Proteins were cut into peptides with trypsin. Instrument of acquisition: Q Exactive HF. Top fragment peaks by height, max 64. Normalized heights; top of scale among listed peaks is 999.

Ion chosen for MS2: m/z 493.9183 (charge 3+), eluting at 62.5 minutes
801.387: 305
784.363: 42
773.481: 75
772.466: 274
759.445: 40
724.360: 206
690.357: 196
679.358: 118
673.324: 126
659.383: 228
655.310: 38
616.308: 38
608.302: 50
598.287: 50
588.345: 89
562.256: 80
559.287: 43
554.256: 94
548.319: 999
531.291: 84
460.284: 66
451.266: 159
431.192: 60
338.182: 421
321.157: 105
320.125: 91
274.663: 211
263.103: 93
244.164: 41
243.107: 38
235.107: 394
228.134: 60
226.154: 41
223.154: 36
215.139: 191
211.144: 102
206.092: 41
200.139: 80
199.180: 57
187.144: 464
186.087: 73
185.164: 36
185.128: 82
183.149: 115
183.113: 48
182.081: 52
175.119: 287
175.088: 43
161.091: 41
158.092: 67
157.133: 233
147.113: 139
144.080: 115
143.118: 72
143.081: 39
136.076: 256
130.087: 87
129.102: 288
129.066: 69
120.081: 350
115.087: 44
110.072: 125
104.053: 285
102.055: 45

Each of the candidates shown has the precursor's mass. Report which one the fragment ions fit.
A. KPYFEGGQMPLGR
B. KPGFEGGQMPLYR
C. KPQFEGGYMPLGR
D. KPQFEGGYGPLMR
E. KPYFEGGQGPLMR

Best fit: B

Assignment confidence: high
Fragment ions: y(4) at 548.319; y(2) at 338.182; immonium F at 120.081; b(8) at 801.387; y(1) at 175.119; immonium M at 104.053; immonium Y at 136.076; y(4)²⁺ at 274.663; y(3) at 451.266; b(7) at 673.324; y(5) at 679.358; PL-CO internal at 183.149; y(2)-NH3 at 321.157; PL internal at 211.144; y(4)-NH3 at 531.291; GQ internal at 186.087; y(1)-NH3 at 158.092; PGFE internal at 431.192; immonium E at 102.055; b(5) at 559.287; b(8)-NH3 at 784.363; b(2) at 226.154; GGQ internal at 243.107; b(6) at 616.308